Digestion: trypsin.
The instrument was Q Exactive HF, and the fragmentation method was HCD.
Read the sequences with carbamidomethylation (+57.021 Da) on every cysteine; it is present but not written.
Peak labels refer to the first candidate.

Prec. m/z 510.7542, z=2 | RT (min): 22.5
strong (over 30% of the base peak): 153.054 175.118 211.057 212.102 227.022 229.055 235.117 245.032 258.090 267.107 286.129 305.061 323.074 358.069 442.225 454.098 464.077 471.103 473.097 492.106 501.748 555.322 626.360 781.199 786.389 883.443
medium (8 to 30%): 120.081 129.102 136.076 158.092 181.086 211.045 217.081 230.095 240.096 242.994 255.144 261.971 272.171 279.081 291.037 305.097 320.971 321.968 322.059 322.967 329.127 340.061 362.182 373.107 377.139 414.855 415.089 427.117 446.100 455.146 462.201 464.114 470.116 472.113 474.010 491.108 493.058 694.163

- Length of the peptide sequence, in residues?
  The peptide has 9 residues.

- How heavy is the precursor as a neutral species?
  Taking the proton mass 1.00728 off the m/z and then multiplying by 2 gives 1019.494 Da.

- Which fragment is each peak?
  158.092 is y1-NH3, 175.118 is y1, 235.117 is b2, 255.144 is y2-NH3, 272.171 is y2, 329.127 is internal PCA, 377.139 is b3-H2O, 442.225 is y8^2+, 501.748 is p-H2O^2+, 555.322 is y5, 626.360 is y6, 786.389 is y7, 883.443 is y8

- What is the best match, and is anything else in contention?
  HPCAPSVPR (confidence 0.99)